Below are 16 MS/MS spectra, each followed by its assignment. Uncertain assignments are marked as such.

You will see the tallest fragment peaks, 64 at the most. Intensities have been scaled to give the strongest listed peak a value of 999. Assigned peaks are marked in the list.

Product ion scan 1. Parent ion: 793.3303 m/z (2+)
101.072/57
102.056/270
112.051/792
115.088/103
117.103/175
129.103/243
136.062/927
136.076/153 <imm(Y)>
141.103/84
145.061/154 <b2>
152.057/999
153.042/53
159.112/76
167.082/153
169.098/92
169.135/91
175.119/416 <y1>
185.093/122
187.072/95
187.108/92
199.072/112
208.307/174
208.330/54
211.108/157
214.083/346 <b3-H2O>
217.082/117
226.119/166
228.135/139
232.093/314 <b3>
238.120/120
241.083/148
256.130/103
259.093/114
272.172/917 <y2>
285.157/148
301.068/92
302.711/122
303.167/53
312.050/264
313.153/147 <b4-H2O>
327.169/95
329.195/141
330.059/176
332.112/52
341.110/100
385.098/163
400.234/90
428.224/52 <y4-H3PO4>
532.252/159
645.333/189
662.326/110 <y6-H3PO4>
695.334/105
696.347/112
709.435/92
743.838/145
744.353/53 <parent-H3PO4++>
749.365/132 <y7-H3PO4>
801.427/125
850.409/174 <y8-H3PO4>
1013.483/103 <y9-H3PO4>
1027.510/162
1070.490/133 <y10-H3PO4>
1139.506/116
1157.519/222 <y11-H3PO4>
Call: SGSVSGYTSAYSS[Phospho]PR (very likely, 85%); else SGSVSGYTSAYS[Phospho]SPR (long shot, 10%)
The doubt is over which residue is modified.

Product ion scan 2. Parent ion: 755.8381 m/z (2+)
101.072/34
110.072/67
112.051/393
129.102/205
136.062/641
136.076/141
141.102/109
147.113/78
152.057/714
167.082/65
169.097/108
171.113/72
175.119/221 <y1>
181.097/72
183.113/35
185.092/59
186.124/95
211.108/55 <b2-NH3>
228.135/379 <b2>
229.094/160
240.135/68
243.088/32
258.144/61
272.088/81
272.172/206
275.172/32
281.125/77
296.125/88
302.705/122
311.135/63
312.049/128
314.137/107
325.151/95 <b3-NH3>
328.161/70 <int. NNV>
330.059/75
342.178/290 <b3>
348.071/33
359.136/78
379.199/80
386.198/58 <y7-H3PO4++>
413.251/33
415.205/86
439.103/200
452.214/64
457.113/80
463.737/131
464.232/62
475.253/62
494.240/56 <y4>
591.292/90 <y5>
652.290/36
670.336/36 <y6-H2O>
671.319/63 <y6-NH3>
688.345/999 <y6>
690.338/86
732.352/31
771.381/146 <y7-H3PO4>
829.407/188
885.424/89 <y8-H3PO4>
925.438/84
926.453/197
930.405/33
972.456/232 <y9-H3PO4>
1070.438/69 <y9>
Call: INNVSNT[Phospho]PPSTMR (near certain, 98%)

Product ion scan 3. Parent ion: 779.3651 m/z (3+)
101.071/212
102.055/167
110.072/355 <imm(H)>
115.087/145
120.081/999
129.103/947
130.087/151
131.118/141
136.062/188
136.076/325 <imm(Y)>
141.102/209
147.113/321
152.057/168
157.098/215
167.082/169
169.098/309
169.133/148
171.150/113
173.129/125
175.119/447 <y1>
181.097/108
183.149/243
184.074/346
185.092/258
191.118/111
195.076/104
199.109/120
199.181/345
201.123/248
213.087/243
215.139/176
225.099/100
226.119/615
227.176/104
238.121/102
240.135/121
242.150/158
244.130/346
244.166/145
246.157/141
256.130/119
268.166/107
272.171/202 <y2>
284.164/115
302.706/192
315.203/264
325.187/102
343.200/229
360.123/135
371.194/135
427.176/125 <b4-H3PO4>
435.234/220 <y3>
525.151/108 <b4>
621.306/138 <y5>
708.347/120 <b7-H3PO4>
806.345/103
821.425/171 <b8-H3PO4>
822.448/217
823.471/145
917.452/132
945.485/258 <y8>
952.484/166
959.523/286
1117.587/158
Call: S[Phospho]GHYPALLIPDM[Oxidation]PNLADYPR (very likely, 90%)

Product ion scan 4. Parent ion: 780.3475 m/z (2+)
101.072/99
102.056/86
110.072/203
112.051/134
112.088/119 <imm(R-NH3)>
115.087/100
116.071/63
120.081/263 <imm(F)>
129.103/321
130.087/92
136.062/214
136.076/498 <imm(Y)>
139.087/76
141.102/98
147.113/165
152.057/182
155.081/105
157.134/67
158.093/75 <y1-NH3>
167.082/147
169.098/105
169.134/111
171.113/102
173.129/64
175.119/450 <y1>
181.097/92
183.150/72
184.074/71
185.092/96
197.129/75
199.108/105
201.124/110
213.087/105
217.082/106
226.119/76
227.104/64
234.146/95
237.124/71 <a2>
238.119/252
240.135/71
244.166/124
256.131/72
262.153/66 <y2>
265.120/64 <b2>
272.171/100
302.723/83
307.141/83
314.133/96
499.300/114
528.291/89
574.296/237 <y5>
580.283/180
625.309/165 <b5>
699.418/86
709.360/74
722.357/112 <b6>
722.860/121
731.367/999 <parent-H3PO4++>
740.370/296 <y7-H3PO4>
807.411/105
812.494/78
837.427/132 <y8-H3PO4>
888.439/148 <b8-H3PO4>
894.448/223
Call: YTGFRPPS[Phospho]PTNSR (very likely, 90%)

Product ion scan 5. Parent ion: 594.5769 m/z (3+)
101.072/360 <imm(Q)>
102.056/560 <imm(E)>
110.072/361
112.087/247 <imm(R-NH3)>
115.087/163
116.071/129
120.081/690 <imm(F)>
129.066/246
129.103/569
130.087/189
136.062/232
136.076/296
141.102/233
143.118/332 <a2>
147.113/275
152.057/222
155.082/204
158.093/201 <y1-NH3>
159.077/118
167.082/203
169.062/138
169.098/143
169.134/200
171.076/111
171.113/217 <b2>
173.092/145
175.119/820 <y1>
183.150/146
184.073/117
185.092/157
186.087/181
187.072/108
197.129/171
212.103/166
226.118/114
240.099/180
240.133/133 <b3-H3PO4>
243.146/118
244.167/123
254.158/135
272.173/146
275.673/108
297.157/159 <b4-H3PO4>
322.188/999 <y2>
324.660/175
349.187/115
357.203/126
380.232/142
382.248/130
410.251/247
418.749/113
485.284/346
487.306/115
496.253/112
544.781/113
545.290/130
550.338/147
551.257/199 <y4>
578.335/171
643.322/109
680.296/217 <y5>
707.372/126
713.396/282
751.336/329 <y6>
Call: AVS[Phospho]GIS[Phospho]VEQAENDFR (near certain, 99%)

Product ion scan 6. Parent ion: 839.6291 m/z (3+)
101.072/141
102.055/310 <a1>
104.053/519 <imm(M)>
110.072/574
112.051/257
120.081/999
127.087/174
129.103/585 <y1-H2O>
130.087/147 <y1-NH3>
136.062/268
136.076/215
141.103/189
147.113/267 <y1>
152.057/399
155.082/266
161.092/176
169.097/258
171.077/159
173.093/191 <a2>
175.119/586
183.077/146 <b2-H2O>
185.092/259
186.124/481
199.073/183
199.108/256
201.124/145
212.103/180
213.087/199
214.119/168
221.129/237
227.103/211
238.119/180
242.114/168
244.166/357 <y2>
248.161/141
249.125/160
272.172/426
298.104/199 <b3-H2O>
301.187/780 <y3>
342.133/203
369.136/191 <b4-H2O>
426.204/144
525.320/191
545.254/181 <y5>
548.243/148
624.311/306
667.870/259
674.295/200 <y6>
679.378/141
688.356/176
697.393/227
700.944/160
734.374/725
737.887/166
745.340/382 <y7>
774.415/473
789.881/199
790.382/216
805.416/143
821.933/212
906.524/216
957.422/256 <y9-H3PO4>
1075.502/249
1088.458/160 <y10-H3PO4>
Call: EADAMS[Phospho]IADTDMMT[Phospho]EAEEDGPK (likely, 70%); else EADAMSIADT[Phospho]DMMT[Phospho]EAEEDGPK (long shot, 20%)
The doubt is over which residue is modified.

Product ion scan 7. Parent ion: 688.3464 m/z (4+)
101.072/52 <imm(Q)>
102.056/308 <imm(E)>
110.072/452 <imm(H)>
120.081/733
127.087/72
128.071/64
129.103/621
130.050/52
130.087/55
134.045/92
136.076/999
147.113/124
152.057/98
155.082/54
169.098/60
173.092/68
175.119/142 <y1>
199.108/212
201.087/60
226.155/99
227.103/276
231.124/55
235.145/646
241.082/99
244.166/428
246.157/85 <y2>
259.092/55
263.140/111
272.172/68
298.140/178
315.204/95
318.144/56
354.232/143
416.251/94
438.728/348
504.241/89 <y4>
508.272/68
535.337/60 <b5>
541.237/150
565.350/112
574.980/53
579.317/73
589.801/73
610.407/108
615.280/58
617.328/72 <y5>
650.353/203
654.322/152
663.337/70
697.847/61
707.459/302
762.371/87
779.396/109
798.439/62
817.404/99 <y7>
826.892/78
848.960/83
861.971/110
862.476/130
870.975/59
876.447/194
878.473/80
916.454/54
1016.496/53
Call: KHGVIPEKPPS[Phospho]PTPM[Oxidation]IQEAIEEAR (toss-up, 55%); else KHGVIPEKPPSPT[Phospho]PM[Oxidation]IQEAIEEAR (long shot, 35%)
The doubt is over which residue is modified.

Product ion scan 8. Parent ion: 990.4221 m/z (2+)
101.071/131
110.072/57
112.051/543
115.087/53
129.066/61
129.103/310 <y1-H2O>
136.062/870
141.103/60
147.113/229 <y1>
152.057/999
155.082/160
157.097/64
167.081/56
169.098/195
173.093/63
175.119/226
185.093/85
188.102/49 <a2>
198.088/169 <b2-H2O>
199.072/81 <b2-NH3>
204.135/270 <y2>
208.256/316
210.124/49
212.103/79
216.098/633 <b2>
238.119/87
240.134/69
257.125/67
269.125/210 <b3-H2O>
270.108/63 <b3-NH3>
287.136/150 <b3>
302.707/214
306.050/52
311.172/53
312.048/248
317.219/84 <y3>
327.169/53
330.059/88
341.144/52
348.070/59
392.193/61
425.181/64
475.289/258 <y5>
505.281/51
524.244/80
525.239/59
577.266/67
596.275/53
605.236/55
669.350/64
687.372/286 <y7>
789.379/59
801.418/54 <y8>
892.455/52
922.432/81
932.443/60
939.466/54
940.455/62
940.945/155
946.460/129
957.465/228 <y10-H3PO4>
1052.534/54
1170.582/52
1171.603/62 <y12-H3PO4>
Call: NTASS[Phospho]VATLSS[Phospho]NPDGTLGK (long shot, 30%); else NTASS[Phospho]VATLS[Phospho]SNPDGTLGK (long shot, 30%); else NTAS[Phospho]SVATLSS[Phospho]NPDGTLGK (long shot, 15%); else NTAS[Phospho]SVATLS[Phospho]SNPDGTLGK (long shot, 15%)
The doubt is over which residue is modified.

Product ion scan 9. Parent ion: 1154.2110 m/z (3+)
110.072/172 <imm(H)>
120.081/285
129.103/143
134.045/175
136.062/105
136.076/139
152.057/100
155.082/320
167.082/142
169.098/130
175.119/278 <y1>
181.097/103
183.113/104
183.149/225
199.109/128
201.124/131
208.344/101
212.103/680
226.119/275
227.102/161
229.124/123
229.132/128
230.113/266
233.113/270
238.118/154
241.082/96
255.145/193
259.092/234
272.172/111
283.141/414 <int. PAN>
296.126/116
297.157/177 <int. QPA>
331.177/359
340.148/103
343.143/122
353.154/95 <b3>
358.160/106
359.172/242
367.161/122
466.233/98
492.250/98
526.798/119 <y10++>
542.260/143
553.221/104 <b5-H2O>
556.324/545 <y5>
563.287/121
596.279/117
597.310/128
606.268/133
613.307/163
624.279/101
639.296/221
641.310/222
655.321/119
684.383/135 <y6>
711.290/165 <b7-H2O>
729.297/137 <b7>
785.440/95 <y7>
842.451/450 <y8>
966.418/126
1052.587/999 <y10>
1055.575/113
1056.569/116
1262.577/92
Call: SQHSMSAIGSGQASGTGSVASPELT[Phospho]PIGTQPANVR (long shot, 20%); else SQHSMSAIGSGQASGTGSVAS[Phospho]PELTPIGTQPANVR (long shot, 20%); else SQHSMSAIGS[Phospho]GQASGTGSVASPELTPIGTQPANVR (long shot, 5%)
The doubt is over which residue is modified.

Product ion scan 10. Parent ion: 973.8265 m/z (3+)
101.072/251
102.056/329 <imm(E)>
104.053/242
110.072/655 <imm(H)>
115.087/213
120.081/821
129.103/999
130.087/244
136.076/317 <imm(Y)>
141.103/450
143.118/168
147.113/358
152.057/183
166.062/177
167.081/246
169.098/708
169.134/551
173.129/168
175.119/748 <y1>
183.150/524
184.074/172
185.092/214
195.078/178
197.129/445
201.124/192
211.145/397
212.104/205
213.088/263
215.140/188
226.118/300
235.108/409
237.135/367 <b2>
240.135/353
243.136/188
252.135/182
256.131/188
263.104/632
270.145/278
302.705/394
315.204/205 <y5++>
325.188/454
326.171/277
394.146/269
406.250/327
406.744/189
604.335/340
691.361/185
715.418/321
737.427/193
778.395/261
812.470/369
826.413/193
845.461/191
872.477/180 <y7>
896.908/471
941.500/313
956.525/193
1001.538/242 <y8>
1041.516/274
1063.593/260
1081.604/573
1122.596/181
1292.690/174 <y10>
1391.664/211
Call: VHGGGPPIS[Phospho]PGAPLNPVYKEENVEILR (toss-up, 55%); else DFMMS[Phospho]PTGSVISRPPLPVDANRPVVR isolated at M+1 (long shot, 10%)
The fragments do not clearly separate these candidates.

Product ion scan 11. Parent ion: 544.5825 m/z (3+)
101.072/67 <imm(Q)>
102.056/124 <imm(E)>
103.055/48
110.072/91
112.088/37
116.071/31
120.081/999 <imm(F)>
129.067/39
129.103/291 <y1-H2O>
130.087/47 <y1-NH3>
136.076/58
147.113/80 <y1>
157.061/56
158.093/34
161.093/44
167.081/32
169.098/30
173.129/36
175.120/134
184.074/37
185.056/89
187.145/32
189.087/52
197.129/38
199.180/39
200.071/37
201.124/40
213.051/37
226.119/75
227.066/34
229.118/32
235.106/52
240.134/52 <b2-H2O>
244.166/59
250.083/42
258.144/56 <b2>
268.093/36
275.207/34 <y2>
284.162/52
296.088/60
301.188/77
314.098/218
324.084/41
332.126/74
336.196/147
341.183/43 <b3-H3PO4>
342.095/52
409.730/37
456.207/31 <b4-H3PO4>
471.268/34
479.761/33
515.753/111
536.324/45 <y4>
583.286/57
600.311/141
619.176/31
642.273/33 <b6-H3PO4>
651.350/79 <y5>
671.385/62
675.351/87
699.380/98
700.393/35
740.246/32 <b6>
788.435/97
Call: KET[Phospho]DADQIDFNKK (near certain, 99%)

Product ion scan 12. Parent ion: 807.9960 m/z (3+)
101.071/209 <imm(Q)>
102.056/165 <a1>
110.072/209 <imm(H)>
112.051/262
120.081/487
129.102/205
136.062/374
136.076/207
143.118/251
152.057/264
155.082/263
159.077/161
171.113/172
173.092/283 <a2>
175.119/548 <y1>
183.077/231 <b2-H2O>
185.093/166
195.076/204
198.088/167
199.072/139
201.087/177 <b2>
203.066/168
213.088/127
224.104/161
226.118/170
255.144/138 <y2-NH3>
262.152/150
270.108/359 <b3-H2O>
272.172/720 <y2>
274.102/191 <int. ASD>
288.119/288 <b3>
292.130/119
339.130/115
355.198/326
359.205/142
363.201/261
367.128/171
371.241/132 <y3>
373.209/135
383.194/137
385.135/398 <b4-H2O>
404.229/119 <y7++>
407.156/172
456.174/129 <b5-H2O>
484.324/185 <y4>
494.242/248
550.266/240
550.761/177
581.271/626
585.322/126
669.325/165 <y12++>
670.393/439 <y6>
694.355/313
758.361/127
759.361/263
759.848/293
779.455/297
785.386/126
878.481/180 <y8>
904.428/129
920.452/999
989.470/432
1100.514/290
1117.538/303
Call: EASDAAT[Phospho]DDETDDQAHGELVPR (likely, 75%); else EASDAATDDET[Phospho]DDQAHGELVPR (long shot, 5%); else EAS[Phospho]DAATDDETDDQAHGELVPR (long shot, 5%)
The doubt is over which residue is modified.

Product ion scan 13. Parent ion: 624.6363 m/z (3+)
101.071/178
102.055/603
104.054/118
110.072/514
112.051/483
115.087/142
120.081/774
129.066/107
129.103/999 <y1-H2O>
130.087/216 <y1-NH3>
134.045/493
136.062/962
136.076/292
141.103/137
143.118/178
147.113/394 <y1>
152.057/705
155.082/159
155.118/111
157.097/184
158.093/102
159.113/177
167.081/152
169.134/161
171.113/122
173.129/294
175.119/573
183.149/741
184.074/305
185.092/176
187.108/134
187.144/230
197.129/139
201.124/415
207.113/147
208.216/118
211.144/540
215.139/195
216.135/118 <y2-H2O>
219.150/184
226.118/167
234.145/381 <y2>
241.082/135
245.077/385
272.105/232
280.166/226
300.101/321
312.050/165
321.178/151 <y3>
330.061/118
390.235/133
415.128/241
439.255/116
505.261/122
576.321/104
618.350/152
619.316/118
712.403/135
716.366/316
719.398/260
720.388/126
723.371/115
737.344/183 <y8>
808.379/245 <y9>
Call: RKSNGVGVS[Phospho]VASSNGASSK (likely, 65%); else RKS[Phospho]NGVGVSVASSNGASSK (long shot, 25%)
The doubt is over which residue is modified.

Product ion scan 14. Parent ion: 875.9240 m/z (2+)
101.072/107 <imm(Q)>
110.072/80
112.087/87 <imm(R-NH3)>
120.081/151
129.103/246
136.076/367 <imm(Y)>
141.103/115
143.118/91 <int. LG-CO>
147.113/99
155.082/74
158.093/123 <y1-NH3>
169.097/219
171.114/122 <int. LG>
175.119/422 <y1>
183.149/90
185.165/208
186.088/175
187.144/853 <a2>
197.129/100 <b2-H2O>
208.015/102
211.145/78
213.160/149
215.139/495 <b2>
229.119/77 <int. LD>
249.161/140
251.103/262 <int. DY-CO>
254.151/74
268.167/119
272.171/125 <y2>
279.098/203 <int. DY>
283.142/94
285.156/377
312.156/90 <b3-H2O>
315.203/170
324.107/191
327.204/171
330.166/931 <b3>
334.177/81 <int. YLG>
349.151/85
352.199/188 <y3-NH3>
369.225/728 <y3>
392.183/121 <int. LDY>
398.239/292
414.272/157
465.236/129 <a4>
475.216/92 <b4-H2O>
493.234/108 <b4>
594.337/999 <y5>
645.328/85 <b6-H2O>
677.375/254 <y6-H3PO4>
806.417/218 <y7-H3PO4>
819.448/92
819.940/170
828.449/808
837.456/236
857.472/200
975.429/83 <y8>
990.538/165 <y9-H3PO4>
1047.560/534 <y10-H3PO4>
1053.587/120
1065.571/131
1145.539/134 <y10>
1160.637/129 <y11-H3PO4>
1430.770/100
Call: TLDYLGLAET[Phospho]PQPPR (near certain, 99%)

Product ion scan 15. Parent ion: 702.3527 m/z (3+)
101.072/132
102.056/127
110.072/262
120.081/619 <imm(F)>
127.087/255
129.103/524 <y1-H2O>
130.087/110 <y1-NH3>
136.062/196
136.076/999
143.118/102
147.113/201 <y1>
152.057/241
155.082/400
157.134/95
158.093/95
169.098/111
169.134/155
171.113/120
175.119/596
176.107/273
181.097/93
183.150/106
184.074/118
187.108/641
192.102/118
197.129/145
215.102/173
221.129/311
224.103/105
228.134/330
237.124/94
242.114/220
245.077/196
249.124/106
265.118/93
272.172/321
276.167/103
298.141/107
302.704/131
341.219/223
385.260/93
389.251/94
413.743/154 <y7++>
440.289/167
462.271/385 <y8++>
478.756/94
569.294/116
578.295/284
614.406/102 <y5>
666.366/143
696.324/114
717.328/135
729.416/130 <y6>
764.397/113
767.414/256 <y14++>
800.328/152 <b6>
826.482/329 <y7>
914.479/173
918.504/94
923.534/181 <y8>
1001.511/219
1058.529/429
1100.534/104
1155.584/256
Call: S[Phospho]FTRLDPPSTPPDITRPK (toss-up, 60%); else SFTRLDPPST[Phospho]PPDITRPK (long shot, 15%); else SFT[Phospho]RLDPPSTPPDITRPK (long shot, 10%)
The doubt is over which residue is modified.

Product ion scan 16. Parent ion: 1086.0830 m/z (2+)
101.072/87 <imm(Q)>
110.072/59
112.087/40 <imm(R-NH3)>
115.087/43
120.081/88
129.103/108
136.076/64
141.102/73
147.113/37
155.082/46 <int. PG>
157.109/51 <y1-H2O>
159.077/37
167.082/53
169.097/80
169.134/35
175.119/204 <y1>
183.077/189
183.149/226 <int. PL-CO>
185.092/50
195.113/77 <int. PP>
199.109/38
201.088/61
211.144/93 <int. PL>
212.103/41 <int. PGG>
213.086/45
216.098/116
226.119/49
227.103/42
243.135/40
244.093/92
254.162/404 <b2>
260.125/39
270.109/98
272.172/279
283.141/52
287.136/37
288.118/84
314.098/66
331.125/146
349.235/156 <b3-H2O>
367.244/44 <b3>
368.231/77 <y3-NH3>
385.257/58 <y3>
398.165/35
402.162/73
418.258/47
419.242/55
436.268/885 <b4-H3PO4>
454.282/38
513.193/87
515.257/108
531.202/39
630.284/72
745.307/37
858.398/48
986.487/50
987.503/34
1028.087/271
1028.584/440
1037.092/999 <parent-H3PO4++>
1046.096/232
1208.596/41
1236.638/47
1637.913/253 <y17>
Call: RPLS[Phospho]PPPGLGPPGGQQGLPIR (very likely, 90%)

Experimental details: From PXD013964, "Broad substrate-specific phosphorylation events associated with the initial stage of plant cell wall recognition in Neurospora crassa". Organism: Neurospora crassa. Peptides were produced with trypsin as the protease. The data come from Q Exactive.